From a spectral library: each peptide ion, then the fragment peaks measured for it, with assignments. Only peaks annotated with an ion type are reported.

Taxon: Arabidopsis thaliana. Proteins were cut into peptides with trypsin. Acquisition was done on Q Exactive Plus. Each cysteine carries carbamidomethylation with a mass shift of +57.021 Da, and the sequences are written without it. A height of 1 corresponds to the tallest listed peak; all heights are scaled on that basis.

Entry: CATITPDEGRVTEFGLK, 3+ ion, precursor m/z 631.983
    [133.043,0.27] = a1
    [147.113,0.60] = y1
    [204.080,1.00] = a2
    [232.075,0.40] = b2
    [315.111,0.25] = b3-H2O
    [317.218,0.15] = y3
    [333.124,0.32] = b3
    [464.288,0.19] = y4
    [568.307,0.22] = y10(2+)
    [674.350,0.79] = y12(2+)
    [724.873,0.96] = y13(2+)
    [831.937,0.52] = y15(2+)
    [1347.695,0.38] = y12
    [1448.739,0.15] = y13
Certainty: very strong

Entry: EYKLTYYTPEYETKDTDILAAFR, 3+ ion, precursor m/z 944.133
    [199.108,0.12] = int. TP
    [217.082,0.22] = int. DT
    [227.102,0.27] = int. PE
    [230.148,0.11] = int. TK
    [265.118,0.48] = a2
    [403.193,0.11] = b3-H2O
    [421.206,0.25] = b3
    [428.183,0.16] = int. TYY
    [464.260,0.18] = y4
    [516.283,0.47] = b4-H2O
    [519.208,0.14] = int. PEYE
    [534.293,0.36] = b4
    [577.344,0.21] = y5
    [625.840,0.12] = y11(2+)
    [635.339,0.14] = b5
    [690.436,0.17] = y6
    [771.895,0.13] = y13(2+)
    [876.438,0.12] = y15-NH3(2+)
    [884.941,1.00] = y15(2+)
    [906.508,0.37] = y8
    [935.463,0.40] = y16(2+)
    [938.464,0.20] = p-NH3(3+)
    [1016.999,0.38] = y17(2+)
    [1021.533,0.73] = y9
    [1044.507,0.14] = b8-H2O
    [1062.513,0.11] = b8
    [1098.523,0.40] = y18(2+)
    [1127.544,0.16] = b18(2+)
    [1140.056,0.10] = y19-H2O(2+)
    [1149.053,0.49] = y19(2+)
    [1149.562,0.80] = y19(2+)+i
    [1205.606,0.37] = y20(2+)
    [1250.685,0.37] = y11
    [1379.700,0.22] = y12
    [1542.768,0.16] = y13
    [1543.769,0.19] = y13+i
    [1768.867,0.58] = y15
Certainty: very strong